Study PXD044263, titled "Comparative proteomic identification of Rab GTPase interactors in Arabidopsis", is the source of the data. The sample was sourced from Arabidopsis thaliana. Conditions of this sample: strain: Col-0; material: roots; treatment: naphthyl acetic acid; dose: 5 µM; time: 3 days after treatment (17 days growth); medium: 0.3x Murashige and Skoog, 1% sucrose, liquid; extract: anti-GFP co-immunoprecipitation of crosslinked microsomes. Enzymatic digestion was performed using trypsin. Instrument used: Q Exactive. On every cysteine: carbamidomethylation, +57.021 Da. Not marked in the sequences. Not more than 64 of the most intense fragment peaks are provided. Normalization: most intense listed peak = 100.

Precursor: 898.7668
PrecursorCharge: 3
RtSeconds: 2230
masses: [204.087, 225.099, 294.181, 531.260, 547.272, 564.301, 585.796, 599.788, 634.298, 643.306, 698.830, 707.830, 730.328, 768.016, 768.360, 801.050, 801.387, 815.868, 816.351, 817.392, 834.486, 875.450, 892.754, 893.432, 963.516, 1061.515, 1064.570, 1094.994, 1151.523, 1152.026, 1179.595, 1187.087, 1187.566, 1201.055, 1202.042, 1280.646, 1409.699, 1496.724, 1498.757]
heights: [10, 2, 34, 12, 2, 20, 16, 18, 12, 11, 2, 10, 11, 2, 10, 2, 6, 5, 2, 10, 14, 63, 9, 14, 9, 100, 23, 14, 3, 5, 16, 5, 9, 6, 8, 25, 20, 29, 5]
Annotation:
  225.099 int(HS)
  294.181 y2
  531.260 b11^2+
  547.272 b6-NH3
  564.301 b6
  599.788 b12^2+
  634.298 b13-H2O^2+
  643.306 b13^2+
  698.830 b14-H2O^2+
  707.830 b14^2+
  815.868 b16^2+
  817.392 y14^2+
  834.486 y7
  875.450 b9
  892.754 p-H2O^3+
  963.516 y8
  1061.515 b11
  1064.570 y9
  1094.994 b21^2+
  1151.523 b22^2+
  1152.026 b22^2+ 13C
  1179.595 y10
  1201.055 b23^2+
  1280.646 y11
  1409.699 y12
  1496.724 y13
Candidates:
* AAGAHRPVDADHSETDTEGRDLVFK (confidence 99%)
Modifications: none
Chemical formula: C113H176N36O41
Calculated mass: 2693.2794 Da
Explained intensity: 82%
Bond coverage: 13 of 24
Observed mass: 2693.279 Da
Residues the ladder does not order: A1-R6, P7-D9, A10-D11, G19-D21, F24-K25